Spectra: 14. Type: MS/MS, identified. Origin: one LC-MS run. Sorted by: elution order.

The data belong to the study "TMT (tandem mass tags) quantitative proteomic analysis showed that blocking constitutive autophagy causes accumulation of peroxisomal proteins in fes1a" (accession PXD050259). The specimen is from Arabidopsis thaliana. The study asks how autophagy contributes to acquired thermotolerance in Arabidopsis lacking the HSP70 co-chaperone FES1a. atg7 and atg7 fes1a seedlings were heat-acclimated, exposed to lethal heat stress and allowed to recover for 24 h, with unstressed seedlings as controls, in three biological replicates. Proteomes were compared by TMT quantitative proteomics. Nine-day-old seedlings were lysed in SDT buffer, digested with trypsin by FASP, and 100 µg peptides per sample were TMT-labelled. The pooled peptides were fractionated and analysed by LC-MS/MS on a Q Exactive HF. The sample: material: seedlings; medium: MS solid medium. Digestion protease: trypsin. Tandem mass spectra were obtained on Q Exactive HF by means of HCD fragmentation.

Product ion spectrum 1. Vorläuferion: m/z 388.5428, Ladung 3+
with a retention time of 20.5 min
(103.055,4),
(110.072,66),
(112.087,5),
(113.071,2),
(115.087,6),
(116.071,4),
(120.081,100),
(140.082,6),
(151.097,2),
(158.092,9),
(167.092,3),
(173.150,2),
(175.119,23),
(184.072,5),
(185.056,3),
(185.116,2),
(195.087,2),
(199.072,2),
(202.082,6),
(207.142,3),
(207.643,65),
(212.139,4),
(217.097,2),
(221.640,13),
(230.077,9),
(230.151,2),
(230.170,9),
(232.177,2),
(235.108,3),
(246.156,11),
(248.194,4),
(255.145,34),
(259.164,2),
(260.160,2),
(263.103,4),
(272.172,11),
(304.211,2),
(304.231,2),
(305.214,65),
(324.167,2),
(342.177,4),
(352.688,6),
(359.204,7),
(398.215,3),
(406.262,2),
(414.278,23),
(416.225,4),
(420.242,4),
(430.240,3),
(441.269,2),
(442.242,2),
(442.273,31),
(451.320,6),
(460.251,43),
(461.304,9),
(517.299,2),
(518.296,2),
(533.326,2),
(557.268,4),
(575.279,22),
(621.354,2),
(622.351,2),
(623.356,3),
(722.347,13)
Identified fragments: 175.119 -> y1 +R, 272.172 -> y2 +P, 359.204 -> y3 +S, 460.251 -> y4 +T, 575.279 -> y5 +D, 722.347 -> y6 +F, 442.273 -> b1 +(tmtpro)-H, 221.640 -> b1++, 352.688 -> b3++ +FD, 158.092 -> y1-NH3, 255.145 -> y2-NH3, 342.177 -> y3-NH3, 442.242 -> y4-H2O, 557.268 -> y5-H2O, 414.278 -> a1, 235.108 -> int FD-CO, 263.103 -> int FD, 110.072 -> imm H, 112.087 -> imm R-NH3, 120.081 -> imm F, 305.214 -> intact tag
Plausible peptides:
1. (tmtpro)-HFDTSPR	very high, 99%
Monoisotopic mass: 1162.6056 Da
Mass error: +0.9 ppm
Intensity explained: 70%

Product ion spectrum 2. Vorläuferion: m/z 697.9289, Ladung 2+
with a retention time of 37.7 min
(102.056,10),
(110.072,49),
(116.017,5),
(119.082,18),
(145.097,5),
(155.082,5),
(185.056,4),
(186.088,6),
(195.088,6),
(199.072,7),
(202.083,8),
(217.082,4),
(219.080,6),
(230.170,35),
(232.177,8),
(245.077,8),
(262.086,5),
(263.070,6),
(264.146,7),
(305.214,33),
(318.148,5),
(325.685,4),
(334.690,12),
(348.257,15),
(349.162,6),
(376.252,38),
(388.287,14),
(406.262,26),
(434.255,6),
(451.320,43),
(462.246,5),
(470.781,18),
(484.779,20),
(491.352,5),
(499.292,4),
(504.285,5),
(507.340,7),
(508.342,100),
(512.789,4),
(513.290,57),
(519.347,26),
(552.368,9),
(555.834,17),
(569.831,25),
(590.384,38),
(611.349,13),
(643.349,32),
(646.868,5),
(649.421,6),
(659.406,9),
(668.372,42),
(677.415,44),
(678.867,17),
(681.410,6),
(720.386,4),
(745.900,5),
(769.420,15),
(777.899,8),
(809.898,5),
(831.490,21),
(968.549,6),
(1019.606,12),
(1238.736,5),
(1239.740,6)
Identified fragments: 451.320 -> y1 +K(tmtpro), 552.368 -> y2 +T, 681.410 -> y3 +E, 1019.606 -> y6 +PLQ, 376.252 -> b1 +(tmtpro)-A, 348.257 -> a1, 102.056 -> imm E, 305.214 -> intact tag
Plausible peptides:
1. (tmtpro)-APLQETK(tmtpro)	high, 90%
Monoisotopic mass: 1393.8426 Da
Mass error: +0.5 ppm
Intensity explained: 16%

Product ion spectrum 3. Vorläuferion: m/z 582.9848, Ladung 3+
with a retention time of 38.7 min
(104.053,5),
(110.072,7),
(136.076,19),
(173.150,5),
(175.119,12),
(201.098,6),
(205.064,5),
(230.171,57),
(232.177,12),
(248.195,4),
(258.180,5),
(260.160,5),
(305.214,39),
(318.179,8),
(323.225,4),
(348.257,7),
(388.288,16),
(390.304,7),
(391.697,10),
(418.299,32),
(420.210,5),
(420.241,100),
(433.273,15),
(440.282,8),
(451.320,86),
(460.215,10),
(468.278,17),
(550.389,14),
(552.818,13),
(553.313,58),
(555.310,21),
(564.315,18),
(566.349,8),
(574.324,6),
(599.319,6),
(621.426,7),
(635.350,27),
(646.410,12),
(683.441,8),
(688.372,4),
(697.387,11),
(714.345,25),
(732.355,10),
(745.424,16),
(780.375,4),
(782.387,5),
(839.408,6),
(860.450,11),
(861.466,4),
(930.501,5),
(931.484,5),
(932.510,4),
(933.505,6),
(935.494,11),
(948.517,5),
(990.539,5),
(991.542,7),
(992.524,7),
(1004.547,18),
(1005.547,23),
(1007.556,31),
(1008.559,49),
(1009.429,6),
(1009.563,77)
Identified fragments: 451.320 -> y1 +K(tmtpro), 550.389 -> y2 +V, 621.426 -> y3 +A, 433.273 -> b1 +(tmtpro)-Q, 564.315 -> b2 +M, 635.350 -> b3 +A, 782.387 -> b4 +M(ox), 839.408 -> b5 +G, 104.053 -> imm M, 305.214 -> intact tag
Plausible peptides:
1. (tmtpro)-QMAM(ox)GATDAVK(tmtpro)	very high, 99%
Monoisotopic mass: 1745.9301 Da
Mass error: +1.4 ppm
Intensity explained: 21%

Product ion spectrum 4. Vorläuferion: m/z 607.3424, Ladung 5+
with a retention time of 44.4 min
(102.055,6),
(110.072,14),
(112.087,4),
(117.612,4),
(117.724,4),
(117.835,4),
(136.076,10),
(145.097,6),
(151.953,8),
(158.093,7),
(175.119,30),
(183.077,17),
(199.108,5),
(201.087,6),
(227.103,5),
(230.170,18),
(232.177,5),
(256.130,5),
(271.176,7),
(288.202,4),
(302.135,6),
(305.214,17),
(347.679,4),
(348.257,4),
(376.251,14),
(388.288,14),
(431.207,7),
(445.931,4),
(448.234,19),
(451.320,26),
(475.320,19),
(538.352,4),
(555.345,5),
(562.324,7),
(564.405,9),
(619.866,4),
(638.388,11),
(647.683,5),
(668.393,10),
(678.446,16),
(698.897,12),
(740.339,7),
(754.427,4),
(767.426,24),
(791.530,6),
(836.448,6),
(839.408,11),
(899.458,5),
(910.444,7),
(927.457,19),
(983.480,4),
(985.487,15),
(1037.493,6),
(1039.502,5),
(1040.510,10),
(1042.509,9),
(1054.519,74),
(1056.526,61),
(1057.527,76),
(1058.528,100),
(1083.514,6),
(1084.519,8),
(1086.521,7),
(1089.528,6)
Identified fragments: 451.320 -> y1 +K(tmtpro), 564.405 -> y2 +L, 678.446 -> y3 +N, 791.530 -> y4 +I, 698.897 -> y10++, 201.087 -> b2 +(ac)-SA, 302.135 -> b3 +T, 183.077 -> b2-H2O, 102.055 -> a1, 110.072 -> imm H, 305.214 -> intact tag
Plausible peptides:
1. (ac)-SATPEEDK(tmtpro)K(tmtpro)PDQGAHINLK(tmtpro)	high, 90%
Monoisotopic mass: 3031.6760 Da
Mass error: -0.1 ppm
Intensity explained: 16%
From protein: Small ubiquitin-related modifier 2 (SUMO2, Q9FLP6)
Taxon: Arabidopsis thaliana
Probably co-isolated: (tmtpro)-AVYEC(cam)LR (2+), giving 175.119 -> y1, 288.202 -> y2, 448.234 -> y3, 475.320 -> b2, 638.388 -> b3, 740.339 -> y5, 767.426 -> b4, 839.408 -> y6, 927.457 -> b5

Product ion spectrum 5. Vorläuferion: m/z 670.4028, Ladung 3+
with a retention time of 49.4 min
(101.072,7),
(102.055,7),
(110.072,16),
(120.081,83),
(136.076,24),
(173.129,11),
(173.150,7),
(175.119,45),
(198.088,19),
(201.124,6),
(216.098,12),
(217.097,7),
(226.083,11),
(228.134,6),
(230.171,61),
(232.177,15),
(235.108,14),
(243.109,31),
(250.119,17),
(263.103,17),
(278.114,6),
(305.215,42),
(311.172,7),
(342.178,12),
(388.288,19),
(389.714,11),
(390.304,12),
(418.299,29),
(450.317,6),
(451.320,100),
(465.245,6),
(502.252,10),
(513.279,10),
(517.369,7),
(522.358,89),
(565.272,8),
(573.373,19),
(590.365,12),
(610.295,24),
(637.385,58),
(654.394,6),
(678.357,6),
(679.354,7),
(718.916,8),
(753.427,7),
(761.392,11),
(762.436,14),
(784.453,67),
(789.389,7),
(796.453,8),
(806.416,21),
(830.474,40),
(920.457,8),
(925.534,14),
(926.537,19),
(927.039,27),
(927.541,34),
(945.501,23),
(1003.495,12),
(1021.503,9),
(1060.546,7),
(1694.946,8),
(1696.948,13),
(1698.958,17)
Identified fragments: 175.119 -> y1 +R, 573.373 -> y5, 830.474 -> y7 +QE, 945.501 -> y8 +D, 796.453 -> y11++ +VK(tmtpro)D, 418.299 -> b1 +(tmtpro)-I, 517.369 -> b2 +V, 590.365 -> b5++ +K(tmtpro)DD, 654.394 -> b6++ +Q, 718.916 -> b7++ +E, 762.436 -> b8++ +S, 753.427 -> b8-H2O++, 390.304 -> a1, 101.072 -> imm Q, 102.055 -> imm E, 305.215 -> intact tag
Plausible peptides:
1. (tmtpro)-IVK(tmtpro)DDQESIVVR	very high, 99%
Monoisotopic mass: 2008.1814 Da
Mass error: +2.6 ppm
Intensity explained: 22%

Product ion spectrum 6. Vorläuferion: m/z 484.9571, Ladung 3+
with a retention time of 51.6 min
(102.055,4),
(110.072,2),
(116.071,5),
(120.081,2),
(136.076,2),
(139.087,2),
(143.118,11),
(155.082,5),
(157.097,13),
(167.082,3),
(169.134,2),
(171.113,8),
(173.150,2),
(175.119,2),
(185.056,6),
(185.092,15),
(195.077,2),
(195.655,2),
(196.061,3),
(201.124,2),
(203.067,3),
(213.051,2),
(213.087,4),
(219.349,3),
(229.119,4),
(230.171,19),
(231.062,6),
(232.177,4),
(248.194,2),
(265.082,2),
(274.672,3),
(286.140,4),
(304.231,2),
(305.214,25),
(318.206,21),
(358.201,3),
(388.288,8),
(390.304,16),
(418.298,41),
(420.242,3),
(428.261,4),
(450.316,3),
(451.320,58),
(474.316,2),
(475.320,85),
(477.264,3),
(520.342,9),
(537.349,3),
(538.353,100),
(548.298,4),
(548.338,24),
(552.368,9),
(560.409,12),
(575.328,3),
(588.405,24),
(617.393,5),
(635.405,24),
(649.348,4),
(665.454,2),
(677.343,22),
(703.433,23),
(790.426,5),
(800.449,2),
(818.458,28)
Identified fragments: 451.320 -> y1 +K(tmtpro), 538.353 -> y2 +S, 635.405 -> y3 +P, 318.206 -> y3++, 418.298 -> b1 +(tmtpro)-L, 475.320 -> b2 +G, 588.405 -> b3 +L, 703.433 -> b4 +D, 818.458 -> b5 +D, 520.342 -> y2-H2O, 617.393 -> y3-H2O, 800.449 -> b5-H2O, 390.304 -> a1, 560.409 -> a3, 143.118 -> int GL-CO, 157.097 -> int PS-CO, 167.082 -> int PS-H2O, 171.113 -> int GL, 185.092 -> int PS, 201.124 -> int LD-CO, 203.067 -> int DD-CO, 213.087 -> int DP, 229.119 -> int LD, 231.062 -> int DD, 286.140 -> int GLD, 305.214 -> intact tag
Plausible peptides:
1. (tmtpro)-LGLDDPSK(tmtpro)	very high, 99%
Monoisotopic mass: 1451.8481 Da
Mass error: +0.9 ppm
Intensity explained: 75%

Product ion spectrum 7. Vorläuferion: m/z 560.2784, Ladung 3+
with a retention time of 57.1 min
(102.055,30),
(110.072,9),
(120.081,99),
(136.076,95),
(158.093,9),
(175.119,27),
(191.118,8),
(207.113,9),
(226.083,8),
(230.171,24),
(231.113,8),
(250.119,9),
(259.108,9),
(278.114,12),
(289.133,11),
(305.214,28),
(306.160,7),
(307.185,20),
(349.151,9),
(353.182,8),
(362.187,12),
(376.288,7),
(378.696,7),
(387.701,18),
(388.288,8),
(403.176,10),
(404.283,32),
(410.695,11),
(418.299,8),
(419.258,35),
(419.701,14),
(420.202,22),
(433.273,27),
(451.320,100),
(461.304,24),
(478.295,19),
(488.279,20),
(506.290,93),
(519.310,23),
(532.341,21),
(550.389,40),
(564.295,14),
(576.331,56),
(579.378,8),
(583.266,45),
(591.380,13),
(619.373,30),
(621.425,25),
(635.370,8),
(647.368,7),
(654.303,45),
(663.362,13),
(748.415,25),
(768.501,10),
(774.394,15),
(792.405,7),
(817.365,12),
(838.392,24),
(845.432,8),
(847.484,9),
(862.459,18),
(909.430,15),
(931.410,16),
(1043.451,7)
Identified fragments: 175.119 -> y1 +R, 306.160 -> y2 +M, 420.202 -> y3 +N, 583.266 -> y4 +Y, 654.303 -> y5 +A, 817.365 -> y6 +Y, 931.410 -> y7 +N, 419.258 -> b1 +(tmtpro)-N, 506.290 -> b2 +S, 619.373 -> b3 +L, 748.415 -> b4 +E, 862.459 -> b5 +N, 158.093 -> y1-NH3, 289.133 -> y2-NH3, 403.176 -> y3-NH3, 488.279 -> b2-H2O, 845.432 -> b5-NH3, 478.295 -> a2, 591.380 -> a3, 349.151 -> int NYA, 102.055 -> imm E, 136.076 -> imm Y, 305.214 -> intact tag
Plausible peptides:
1. (tmtpro)-NSLENYAYNMR	very high, 99%
Monoisotopic mass: 1677.8105 Da
Mass error: +1.7 ppm
Intensity explained: 44%
Probably co-isolated: (tmtpro)-VDGM(ox)DAFAVK(tmtpro) (3+), giving 451.320 -> y1, 519.310 -> b2, 550.389 -> y2, 576.331 -> b3, 621.425 -> y3, 838.392 -> b5, 909.430 -> b6

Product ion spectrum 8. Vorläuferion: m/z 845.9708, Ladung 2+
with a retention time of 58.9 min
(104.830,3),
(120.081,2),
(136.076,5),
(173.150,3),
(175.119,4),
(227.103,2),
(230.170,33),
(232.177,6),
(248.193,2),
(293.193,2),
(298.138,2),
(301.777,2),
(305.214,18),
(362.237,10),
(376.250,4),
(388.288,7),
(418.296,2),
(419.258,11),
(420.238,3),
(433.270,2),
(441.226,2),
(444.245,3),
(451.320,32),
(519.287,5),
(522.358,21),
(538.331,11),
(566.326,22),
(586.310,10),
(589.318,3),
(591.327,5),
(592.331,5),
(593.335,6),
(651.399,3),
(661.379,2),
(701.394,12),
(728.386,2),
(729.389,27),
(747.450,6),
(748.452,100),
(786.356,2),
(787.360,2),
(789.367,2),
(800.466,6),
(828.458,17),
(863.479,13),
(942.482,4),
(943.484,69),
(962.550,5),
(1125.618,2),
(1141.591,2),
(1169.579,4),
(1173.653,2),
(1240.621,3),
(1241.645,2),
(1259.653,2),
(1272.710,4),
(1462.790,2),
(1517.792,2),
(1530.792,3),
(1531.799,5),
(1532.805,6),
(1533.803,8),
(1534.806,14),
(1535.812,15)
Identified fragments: 451.320 -> y1 +K(tmtpro), 522.358 -> y2 +A, 651.399 -> y3 +E, 748.452 -> y4 +P, 863.479 -> y5 +D, 962.550 -> y6 +V, 1125.618 -> y7 +Y, 362.237 -> b1 +(tmtpro)-G, 419.258 -> b2 +G, 566.326 -> b3 +F, 729.389 -> b4 +Y, 828.458 -> b5 +V, 943.484 -> b6 +D, 1169.579 -> b8 +PE, 1240.621 -> b9 +A, 538.331 -> a3, 701.394 -> a4, 800.466 -> a5, 1141.591 -> a8, 227.103 -> int PE, 298.138 -> int PEA, 120.081 -> imm F, 136.076 -> imm Y, 305.214 -> intact tag
Plausible peptides:
1. (tmtpro)-GGFYVDPEAK(tmtpro)	very high, 99%
Monoisotopic mass: 1689.9223 Da
Mass error: +2.8 ppm
Intensity explained: 67%

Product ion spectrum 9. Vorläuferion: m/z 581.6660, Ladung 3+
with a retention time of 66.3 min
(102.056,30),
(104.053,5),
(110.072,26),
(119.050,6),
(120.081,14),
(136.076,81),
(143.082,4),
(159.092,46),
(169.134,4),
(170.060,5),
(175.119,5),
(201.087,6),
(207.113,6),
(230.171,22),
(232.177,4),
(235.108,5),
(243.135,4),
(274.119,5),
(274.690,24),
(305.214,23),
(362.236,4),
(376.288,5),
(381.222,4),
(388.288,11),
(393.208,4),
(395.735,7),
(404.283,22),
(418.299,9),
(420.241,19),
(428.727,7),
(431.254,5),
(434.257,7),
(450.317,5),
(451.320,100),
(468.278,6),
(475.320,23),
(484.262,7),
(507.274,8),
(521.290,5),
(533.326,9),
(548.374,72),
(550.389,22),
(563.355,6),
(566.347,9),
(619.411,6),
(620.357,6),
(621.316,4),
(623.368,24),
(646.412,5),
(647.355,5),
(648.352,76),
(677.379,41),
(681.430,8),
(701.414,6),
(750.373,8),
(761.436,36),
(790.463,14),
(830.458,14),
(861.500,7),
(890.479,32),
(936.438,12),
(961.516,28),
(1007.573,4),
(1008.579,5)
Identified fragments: 451.320 -> y1 +K(tmtpro), 548.374 -> y2 +P, 274.690 -> y2++, 619.411 -> y3 +A, 404.283 -> b1 +(tmtpro)-V, 533.326 -> b2 +E, 648.352 -> b3 +D, 761.436 -> b4 +I, 890.479 -> b5 +E, 961.516 -> b6 +A, 376.288 -> a1, 620.357 -> a3, 201.087 -> int EA, 207.113 -> int AY-CO, 235.108 -> int AY, 243.135 -> int IE, 102.056 -> imm E, 136.076 -> imm Y, 305.214 -> intact tag
Plausible peptides:
1. (tmtpro)-VEDIEAYAPK(tmtpro)	very high, 99%
Monoisotopic mass: 1741.9747 Da
Mass error: +0.8 ppm
Intensity explained: 55%

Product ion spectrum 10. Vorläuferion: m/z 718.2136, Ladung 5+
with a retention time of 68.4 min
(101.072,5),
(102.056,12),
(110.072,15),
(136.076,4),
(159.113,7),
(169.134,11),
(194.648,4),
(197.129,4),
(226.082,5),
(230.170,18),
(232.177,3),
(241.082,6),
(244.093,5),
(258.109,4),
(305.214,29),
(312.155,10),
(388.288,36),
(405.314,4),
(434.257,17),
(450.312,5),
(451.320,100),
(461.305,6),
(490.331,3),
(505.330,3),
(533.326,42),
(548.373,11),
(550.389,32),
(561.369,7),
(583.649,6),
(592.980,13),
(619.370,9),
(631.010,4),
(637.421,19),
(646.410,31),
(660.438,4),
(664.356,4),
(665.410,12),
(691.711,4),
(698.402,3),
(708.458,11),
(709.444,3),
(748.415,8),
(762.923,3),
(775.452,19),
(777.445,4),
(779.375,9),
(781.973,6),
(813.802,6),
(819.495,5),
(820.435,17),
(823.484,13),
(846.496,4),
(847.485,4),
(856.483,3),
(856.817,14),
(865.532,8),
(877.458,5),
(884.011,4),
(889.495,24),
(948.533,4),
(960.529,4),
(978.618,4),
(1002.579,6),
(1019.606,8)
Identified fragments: 451.320 -> y1 +K(tmtpro), 550.389 -> y2 +V, 637.421 -> y3 +S, 708.458 -> y4 +A, 823.484 -> y5 +D, 1019.606 -> y7 +PV, 819.495 -> y10++ +GK(tmtpro)E, 884.011 -> y11++ +E, 948.533 -> y12++ +E, 434.257 -> b1 +(tmtpro)-E, 533.326 -> b2 +V, 646.410 -> b3 +I, 775.452 -> b4 +E, 889.495 -> b5 +N, 1002.579 -> b6 +L, 781.973 -> b8++ +K(tmtpro)Q, 846.496 -> b9++ +E, 813.802 -> b13+++, 856.817 -> b14+++ +E, 960.529 -> b17+++ +PVD, 505.330 -> a2, 169.134 -> int PV-CO, 197.129 -> int PV, 226.082 -> int EN-H2O, 244.093 -> int EN, 258.109 -> int QE, 312.155 -> int PVD, 490.331 -> int GK(tmtpro), 561.369 -> int K(tmtpro)Q, 619.370 -> int EGK(tmtpro), 660.438 -> int NLK(tmtpro), 748.415 -> int EEGK(tmtpro), 101.072 -> imm Q, 102.056 -> imm E, 305.214 -> intact tag
Plausible peptides:
1. (tmtpro)-EVIENLK(tmtpro)QEEEGK(tmtpro)EPVDASVK(tmtpro)	very high, 99%
Monoisotopic mass: 3586.0248 Da
Mass error: +1.9 ppm
Intensity explained: 68%
From protein: Nucleolar protein 56 (At1g56110, A0A178WNA8)
Taxon: Arabidopsis thaliana

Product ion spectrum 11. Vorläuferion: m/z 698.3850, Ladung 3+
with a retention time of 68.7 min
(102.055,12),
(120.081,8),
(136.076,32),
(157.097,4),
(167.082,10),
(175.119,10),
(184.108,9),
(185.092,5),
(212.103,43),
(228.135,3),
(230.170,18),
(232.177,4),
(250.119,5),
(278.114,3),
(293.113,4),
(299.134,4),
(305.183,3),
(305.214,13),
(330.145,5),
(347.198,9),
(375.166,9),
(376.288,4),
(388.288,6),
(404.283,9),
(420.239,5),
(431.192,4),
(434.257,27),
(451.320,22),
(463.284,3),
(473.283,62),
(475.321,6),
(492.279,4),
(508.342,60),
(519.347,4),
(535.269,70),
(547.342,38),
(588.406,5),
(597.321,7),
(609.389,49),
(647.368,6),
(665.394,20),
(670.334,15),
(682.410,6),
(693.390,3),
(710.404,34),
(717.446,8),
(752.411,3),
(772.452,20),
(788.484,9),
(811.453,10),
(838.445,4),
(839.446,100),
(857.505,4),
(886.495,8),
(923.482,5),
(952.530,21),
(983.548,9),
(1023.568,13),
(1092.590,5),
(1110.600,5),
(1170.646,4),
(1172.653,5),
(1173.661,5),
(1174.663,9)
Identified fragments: 451.320 -> y1 +K(tmtpro), 508.342 -> y2 +G, 609.389 -> y3 +T, 772.452 -> y4 +Y, 886.495 -> y5 +N, 983.548 -> y6 +P, 492.279 -> y6++, 434.257 -> b1 +(tmtpro)-E, 547.342 -> b2 +L, 710.404 -> b3 +Y, 839.446 -> b4 +E, 952.530 -> b5 +I, 1023.568 -> b6 +A, 1110.600 -> b7 +S, 1092.590 -> b7-H2O, 519.347 -> a2, 682.410 -> a3, 811.453 -> a4, 157.097 -> int SP-CO, 167.082 -> int SP-H2O, 184.108 -> int PN-CO, 185.092 -> int SP, 212.103 -> int PN, 250.119 -> int NY-CO, 278.114 -> int NY, 293.113 -> int YE, 299.134 -> int SPN, 375.166 -> int PNY, 102.055 -> imm E, 136.076 -> imm Y, 305.214 -> intact tag
Plausible peptides:
1. (tmtpro)-ELYEIASPNYTGK(tmtpro)	very high, 99%
Monoisotopic mass: 2092.1338 Da
Mass error: -0.3 ppm
Intensity explained: 63%

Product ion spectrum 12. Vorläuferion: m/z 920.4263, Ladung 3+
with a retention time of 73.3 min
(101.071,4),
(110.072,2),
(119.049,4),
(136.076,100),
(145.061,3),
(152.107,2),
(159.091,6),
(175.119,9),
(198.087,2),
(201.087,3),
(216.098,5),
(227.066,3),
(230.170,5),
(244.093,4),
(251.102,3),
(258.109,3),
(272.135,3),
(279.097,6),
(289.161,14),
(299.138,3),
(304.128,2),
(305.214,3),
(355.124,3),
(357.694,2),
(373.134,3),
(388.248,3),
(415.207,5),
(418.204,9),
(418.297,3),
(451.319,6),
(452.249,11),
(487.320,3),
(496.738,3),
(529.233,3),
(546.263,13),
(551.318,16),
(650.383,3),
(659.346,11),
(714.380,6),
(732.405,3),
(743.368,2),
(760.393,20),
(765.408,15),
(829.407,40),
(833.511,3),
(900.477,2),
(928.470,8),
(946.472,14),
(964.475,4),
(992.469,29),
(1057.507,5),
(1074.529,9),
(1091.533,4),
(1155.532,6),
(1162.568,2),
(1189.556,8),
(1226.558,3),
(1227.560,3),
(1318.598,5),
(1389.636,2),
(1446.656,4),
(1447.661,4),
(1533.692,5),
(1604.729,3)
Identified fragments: 175.119 -> y1 +R, 289.161 -> y2 +N, 418.204 -> y3 +E, 546.263 -> y4 +Q, 659.346 -> y5 +L, 760.393 -> y6 +T, 946.472 -> y7 +W, 1074.529 -> y8 +Q, 1189.556 -> y9 +D, 1318.598 -> y10 +E, 1389.636 -> y11 +A, 1446.656 -> y12 +G, 1533.692 -> y13 +S, 1604.729 -> y14 +A, 452.249 -> b1 +(tmtpro)-M(ox), 551.318 -> b2 +V, 714.380 -> b3 +Y, 829.407 -> b4 +D, 992.469 -> b5 +Y, 1155.532 -> b6 +Y, 1226.558 -> b7 +A, 272.135 -> y2-NH3, 529.233 -> y4-NH3, 743.368 -> y6-NH3, 928.470 -> y7-H2O, 1057.507 -> y8-NH3, 487.320 -> b2-CH4SO, 650.383 -> b3-CH4SO, 765.408 -> b4-CH4SO, 1091.533 -> b6-CH4SO, 1162.568 -> b7-CH4SO, 964.475 -> a5, 145.061 -> int SG, 198.087 -> int ASG-H2O, 201.087 -> int AE, 216.098 -> int ASG, 244.093 -> int DQ, 251.102 -> int YD-CO, 258.109 -> int QE, 279.097 -> int YD, 355.124 -> int EDQ-H2O, 373.134 -> int EDQ, 101.071 -> imm Q, 136.076 -> imm Y, 159.091 -> imm W, 305.214 -> intact tag, 1227.560 -> b7 13C, 1447.661 -> y12 13C
Plausible peptides:
1. (tmtpro)-M(ox)VYDYYASGAEDQWTLQENR	very high, 99%
Monoisotopic mass: 2758.2506 Da
Mass error: +2.4 ppm
Intensity explained: 90%

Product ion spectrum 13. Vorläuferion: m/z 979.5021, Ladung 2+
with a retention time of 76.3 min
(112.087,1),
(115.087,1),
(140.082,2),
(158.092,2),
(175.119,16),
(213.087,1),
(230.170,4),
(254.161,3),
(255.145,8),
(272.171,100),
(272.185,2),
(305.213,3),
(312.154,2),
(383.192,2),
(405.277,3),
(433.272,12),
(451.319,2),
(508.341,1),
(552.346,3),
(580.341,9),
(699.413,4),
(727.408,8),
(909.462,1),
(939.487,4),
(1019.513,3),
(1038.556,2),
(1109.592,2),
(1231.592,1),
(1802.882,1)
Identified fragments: 175.119 -> y1 +R, 272.171 -> y2 +P, 1019.513 -> y9, 1231.592 -> y11 +PD, 433.272 -> b1 +(tmtpro)-Q, 580.341 -> b2 +F, 727.408 -> b3 +F, 939.487 -> b5 +PD, 1038.556 -> b6 +V, 1109.592 -> b7 +A, 158.092 -> y1-NH3, 254.161 -> y2-H2O, 255.145 -> y2-NH3, 405.277 -> a1, 552.346 -> a2, 699.413 -> a3, 213.087 -> int PD, 312.154 -> int PDV, 383.192 -> int PDVA, 112.087 -> imm R-NH3, 305.213 -> intact tag
Plausible peptides:
1. (tmtpro)-QFFPDVAIGYEDPR	very high, 99%
Monoisotopic mass: 1956.9906 Da
Mass error: -0.5 ppm
Intensity explained: 93%

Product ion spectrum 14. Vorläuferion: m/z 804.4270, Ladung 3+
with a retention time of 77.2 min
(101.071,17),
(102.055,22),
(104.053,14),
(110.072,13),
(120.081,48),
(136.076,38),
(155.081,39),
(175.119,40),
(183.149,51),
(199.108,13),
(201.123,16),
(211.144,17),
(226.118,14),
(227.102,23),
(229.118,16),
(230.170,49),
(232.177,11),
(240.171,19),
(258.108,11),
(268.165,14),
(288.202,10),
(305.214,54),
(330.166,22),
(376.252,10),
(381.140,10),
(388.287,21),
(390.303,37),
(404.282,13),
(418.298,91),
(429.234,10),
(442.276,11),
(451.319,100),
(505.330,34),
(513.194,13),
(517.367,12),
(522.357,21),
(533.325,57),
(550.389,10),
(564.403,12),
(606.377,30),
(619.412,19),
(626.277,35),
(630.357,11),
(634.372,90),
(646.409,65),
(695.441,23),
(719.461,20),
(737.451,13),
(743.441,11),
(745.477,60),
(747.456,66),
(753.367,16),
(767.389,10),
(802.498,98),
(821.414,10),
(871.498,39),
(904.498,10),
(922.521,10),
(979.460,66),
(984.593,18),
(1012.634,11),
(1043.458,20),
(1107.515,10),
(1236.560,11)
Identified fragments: 175.119 -> y1 +R, 1043.458 -> y8, 418.298 -> b1 +(tmtpro)-L, 533.325 -> b2 +D, 646.409 -> b3 +L, 745.477 -> b4 +V, 802.498 -> b5 +G, 1012.634 -> b7 +PI, 753.367 -> y6-CH4SO, 979.460 -> y8-CH4SO, 1107.515 -> y9-CH4SO, 1236.560 -> y10-CH4SO, 390.303 -> a1, 505.330 -> a2, 268.165 -> int GPI, 101.071 -> imm Q, 102.055 -> imm E, 104.053 -> imm M, 120.081 -> imm F, 136.076 -> imm Y, 305.214 -> intact tag
Plausible peptides:
1. (tmtpro)-LDLVGPIVEQPEYNM(ox)FAR	high, 90%
Monoisotopic mass: 2410.2527 Da
Mass error: +2.7 ppm
Intensity explained: 46%
From protein: Probable voltage-gated potassium channel subunit beta (KAB1, O23016)
Taxon: Arabidopsis thaliana